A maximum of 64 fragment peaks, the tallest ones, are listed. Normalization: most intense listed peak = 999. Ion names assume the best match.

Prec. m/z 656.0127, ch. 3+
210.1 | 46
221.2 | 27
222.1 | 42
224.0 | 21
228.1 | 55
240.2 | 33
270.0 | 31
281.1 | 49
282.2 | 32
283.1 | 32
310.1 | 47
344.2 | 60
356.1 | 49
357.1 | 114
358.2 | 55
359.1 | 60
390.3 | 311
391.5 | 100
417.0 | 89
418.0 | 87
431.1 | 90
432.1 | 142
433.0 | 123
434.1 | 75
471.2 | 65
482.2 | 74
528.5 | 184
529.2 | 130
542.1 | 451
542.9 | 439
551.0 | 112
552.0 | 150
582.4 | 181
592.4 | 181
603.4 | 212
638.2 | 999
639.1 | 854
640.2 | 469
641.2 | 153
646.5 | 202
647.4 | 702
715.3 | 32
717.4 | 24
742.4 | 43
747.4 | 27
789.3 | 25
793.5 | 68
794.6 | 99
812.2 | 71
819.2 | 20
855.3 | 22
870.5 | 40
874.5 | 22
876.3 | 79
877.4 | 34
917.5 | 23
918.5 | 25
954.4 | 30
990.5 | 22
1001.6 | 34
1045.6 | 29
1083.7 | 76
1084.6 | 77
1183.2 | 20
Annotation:
344.2	b3
715.3	b6
747.4	y12^2
793.5	y6
917.5	b8
1045.6	b9
Peptide call: SQKEEISDQKPIEH[+57.0215]IK, probability 0.20 / SQKEEISDQKPIE[+57.0215]HIK, probability 0.15
The peaks do not settle the modification site.

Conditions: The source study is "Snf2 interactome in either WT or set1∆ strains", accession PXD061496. Sample from Saccharomyces cerevisiae. Protein cleavage by trypsin. Instrument used: Orbitrap Fusion. MS2 resolution: low (0.5 m/z tolerance).